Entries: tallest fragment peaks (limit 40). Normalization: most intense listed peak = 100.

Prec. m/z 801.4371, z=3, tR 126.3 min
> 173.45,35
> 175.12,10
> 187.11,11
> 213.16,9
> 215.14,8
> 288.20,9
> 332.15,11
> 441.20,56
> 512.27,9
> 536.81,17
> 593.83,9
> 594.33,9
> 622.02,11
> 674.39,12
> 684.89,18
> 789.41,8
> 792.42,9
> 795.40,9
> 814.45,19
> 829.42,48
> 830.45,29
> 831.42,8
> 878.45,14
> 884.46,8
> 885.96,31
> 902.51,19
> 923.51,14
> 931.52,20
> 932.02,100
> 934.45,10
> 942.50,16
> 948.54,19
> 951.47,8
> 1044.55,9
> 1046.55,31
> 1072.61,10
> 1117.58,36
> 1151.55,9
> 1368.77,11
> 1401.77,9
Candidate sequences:
  APVHIGDVIVANVADTGVDIVATR (90%)
Monoisotopic mass: 2401.2965 Da | Share of listed intensity explained: 25% | Backbone bonds with an ion: 9 of 23 | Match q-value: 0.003 | Order not fixed by the main ion series: A1-V8, V10-A11, T16-V18, D19-T23
Ions assigned:
- 175.12: y1
- 536.81: b11^2
- 593.83: b12^2
- 594.33: b12^2+i
- 674.39: y6
- 789.41: b8
- 902.51: b9
- 931.52: y9
- 1046.55: y10
- 1072.61: b11
- 1117.58: y11

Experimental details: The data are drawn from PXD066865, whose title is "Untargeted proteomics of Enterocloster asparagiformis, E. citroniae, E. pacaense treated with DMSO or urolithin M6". Conditions of this sample: material: cell lysate; treatment: vehicle (DMSO); time: 4 h. Digested with trypsin. Instrument used: Orbitrap Fusion.